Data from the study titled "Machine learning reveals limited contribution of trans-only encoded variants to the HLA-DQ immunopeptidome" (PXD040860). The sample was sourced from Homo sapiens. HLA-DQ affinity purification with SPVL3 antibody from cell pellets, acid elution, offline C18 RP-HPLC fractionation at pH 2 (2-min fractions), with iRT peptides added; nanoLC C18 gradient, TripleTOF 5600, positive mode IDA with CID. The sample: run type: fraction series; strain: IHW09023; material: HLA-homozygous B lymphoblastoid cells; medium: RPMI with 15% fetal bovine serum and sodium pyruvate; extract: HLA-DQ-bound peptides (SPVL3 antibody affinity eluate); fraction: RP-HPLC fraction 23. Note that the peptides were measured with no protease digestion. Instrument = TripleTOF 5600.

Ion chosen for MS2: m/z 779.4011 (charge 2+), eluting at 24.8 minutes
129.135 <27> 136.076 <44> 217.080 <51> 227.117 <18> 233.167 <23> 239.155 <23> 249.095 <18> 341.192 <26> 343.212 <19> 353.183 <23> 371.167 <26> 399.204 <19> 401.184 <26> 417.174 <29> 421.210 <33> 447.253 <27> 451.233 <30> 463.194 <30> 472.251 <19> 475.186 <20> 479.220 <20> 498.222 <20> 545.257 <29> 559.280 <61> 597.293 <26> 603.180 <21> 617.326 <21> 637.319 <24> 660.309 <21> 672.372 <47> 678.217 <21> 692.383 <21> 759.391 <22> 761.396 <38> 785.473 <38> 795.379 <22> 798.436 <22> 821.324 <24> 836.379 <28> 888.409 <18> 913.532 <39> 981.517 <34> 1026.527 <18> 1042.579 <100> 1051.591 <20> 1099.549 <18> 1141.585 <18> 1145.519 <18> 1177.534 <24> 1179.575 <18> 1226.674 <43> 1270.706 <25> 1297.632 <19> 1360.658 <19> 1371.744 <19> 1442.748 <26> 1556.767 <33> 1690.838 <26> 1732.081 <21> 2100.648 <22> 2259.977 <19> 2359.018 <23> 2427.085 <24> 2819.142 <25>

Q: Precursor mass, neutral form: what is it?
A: 1556.788 Da, the result of (m/z minus 1.00728) times 2.

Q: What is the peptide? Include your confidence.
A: SEAEVEQLLSERAP (confident, 99%)

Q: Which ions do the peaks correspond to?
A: y9 = 1042.579, y5 = 559.280, b2 = 217.080, y6 = 672.372, y8 = 913.532, y7 = 785.473, b9-H2O = 981.517, b4 = 417.174, b13 = 1442.748, y11 = 1270.706, b5-H2O = 498.222, y3 = 343.212, b12 = 1371.744, y4 = 472.251, y10 = 1141.585

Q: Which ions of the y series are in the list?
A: y3, y4, y5, y6, y7, y8, y9, y10 and y11.

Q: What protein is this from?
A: Legumain (LGMN, Q99538), residues 359 to 372.